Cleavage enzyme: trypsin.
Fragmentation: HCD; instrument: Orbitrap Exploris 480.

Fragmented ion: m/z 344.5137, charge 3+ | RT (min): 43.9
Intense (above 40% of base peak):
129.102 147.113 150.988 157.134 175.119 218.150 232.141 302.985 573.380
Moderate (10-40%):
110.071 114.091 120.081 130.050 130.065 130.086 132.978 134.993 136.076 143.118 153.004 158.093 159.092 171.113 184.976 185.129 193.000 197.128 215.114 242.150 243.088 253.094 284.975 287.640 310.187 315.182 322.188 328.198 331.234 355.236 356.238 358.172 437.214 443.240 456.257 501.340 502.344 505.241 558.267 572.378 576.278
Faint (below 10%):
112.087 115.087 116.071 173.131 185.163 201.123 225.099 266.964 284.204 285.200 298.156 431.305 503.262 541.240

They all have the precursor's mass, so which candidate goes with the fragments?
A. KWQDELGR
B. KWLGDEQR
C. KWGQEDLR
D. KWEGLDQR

(A)
Looking at matched b and y ions, we get 6 for A, 3 for B, 3 for C and 3 for D.

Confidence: 0.99
Fragment assignments:
ion	m/z
immonium R-NH3	112.087
b2++	158.093
immonium W	159.092
y1	175.119
y2-NH3	215.114
y2	232.141
b2-NH3	298.156
b2	315.182
y3-NH3	328.198
b3	443.240
y4-H2O	456.257
b4-NH3	541.240
b4	558.267